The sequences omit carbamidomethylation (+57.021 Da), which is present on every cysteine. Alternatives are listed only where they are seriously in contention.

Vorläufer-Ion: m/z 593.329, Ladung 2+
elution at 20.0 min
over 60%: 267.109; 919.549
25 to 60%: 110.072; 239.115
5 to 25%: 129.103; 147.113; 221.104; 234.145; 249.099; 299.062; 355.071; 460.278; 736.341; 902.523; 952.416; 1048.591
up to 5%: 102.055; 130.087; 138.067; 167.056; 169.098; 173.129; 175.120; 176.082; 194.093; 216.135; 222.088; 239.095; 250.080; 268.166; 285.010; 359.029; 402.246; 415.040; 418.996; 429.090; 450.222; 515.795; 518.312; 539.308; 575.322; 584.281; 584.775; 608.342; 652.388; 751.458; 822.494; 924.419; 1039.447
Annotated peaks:
175.120: y1 +R
402.246: y3 +NL
539.308: y4 +H
652.388: y5 +L
751.458: y6 +V
822.494: y7 +A
919.549: y8 +P
460.278: y8(2+)
1048.591: y9 +E
267.109: b2 +HE
902.523: y8-NH3
515.795: y9-H2O(2+)
249.099: b2-H2O
239.115: a2
169.098: int(PA)
268.166: int(PAV)
518.312: int(PAVLH)
102.055: imm E
110.072: imm H
Proposed sequence: HEPAVLHNLR (0.99)
Mods: none
Molecular formula: C52H84N18O14
Theoretical neutral mass: 1184.6414 Da
Share of listed intensity explained: 69%
Measured neutral mass: 1184.643 Da
Stretches of unproven order: N8-L9

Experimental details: The sample material stems from Homo sapiens. The study maps the p130Cas interactome in human umbilical vein endothelial cells and how it changes over time after VEGF stimulation. Cells overexpressing wild-type p130Cas or a non-phosphorylatable 15F mutant were stimulated with VEGF for 0, 10, 30 or 60 min, and p130Cas immunoprecipitates were analysed by label-free LC-MS/MS. Isotype-matched IgG control immunoprecipitates served as background controls, with three biological replicates each in technical duplicate. Sample details: strain: HUVEC; material: endothelial cell lysate immunoprecipitate; treatment: untreated; time: 0 min; extract: control IP (mouse IgG); method: nanoLC-MS/MS Q Exactive, label-free DDA. Ion dissociation was performed by HCD.